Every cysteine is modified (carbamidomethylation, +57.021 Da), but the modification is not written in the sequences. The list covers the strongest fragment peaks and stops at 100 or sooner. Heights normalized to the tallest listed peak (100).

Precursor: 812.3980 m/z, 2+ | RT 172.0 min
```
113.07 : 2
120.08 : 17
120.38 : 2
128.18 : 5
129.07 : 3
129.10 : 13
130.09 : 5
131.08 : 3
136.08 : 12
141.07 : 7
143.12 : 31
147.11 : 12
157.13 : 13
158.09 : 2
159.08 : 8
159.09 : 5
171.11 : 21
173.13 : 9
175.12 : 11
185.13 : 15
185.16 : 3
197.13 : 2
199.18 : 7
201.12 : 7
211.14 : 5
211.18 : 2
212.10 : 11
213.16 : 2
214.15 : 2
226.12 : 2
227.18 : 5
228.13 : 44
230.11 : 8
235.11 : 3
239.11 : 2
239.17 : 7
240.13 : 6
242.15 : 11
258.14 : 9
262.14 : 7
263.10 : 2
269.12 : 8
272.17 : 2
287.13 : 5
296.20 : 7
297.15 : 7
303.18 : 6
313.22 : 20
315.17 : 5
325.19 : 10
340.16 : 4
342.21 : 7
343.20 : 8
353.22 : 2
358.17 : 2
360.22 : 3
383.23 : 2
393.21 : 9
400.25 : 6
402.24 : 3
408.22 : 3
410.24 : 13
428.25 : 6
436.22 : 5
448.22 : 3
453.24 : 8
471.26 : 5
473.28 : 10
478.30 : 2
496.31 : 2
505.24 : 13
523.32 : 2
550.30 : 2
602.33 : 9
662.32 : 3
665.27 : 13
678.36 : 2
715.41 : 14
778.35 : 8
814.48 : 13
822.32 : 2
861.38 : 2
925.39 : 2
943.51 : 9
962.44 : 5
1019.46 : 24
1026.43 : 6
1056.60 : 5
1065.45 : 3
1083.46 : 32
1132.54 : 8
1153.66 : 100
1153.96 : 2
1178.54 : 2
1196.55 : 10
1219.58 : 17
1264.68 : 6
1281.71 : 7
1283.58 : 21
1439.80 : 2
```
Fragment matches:
y1-H2O: 129.10
y1-NH3: 130.09
a2: 143.12
y1: 147.11
imm. W: 159.09
b2: 171.11
b3: 228.13
internal GLS-H2O: 240.13
internal GLS: 258.14
y2: 262.14
a5: 400.25
b5-H2O: 410.24
b5: 428.25
y3: 448.22
y4: 505.24
b6-H2O: 523.32
y5: 665.27
y6: 778.35
y7: 925.39
y8-CH4SO: 962.44
y9-CH4SO: 1019.46
y8: 1026.43
y9-H2O: 1065.45
y9: 1083.46
y10-CH4SO: 1132.54
y10-H2O: 1178.54
y10: 1196.55
y11-CH4SO: 1219.58
y11: 1283.58
First choice: GLGLSLGTM[+15.9949]LCGWDK (0.99)
Modifications: oxidation on M9 | Mass error: +1.1 ppm | Share of listed intensity explained: 40% | Bond coverage: 13 of 14 | Stretches of unproven order: G1-L2
Looks chimeric with: LAGTQPLEVLEAVQR, 2+, precursor 812.46. Ions: y1 175.12, b2 185.13, b3 242.15, y2 303.18, b4 343.20, y3 402.24, b5 471.26, y4 473.28, y5 602.33, y6 715.41, y7 814.48, y9 1056.60, y10 1153.66, y11 1281.71

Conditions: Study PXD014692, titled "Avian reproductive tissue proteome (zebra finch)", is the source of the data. The specimen is from Taeniopygia guttata. Conditions of this sample: run type: fraction series; extract: RIPA buffer protein extract, SDS-PAGE in-gel tryptic digest. Digest: trypsin. Instrument and fragmentation method: Q Exactive, HCD.